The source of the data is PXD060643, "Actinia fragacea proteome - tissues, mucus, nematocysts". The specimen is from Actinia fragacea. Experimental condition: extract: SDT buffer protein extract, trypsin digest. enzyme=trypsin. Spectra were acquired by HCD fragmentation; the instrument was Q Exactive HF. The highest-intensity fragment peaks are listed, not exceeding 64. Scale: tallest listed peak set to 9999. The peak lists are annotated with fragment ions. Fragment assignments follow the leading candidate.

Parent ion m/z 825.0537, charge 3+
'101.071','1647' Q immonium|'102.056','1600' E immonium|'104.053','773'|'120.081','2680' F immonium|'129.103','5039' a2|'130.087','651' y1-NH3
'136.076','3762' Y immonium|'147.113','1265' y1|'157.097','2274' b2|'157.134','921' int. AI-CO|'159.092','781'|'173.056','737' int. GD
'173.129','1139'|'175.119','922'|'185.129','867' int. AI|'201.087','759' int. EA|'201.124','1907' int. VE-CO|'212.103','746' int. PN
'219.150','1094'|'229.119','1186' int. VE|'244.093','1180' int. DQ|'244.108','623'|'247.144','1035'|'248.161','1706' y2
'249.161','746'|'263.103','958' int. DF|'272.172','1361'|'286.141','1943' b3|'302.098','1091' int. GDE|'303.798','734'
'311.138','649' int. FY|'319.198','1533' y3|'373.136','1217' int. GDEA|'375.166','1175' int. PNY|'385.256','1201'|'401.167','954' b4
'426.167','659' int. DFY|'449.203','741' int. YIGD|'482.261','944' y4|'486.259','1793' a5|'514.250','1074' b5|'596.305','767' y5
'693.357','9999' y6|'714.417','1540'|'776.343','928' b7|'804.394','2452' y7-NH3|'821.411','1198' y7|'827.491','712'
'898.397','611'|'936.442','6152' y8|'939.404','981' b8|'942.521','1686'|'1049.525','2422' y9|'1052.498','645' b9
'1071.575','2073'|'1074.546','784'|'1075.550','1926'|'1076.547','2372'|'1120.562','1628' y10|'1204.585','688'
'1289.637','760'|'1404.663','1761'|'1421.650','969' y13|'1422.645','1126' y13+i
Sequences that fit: {"GVEDLDFYIGDEAIDQPNYATK": "high, 99%"}
Modifications: none | Chemical formula: C110H161N25O40 | Calculated monoisotopic mass: 2472.1333 Da | Mass error: +2.4 ppm | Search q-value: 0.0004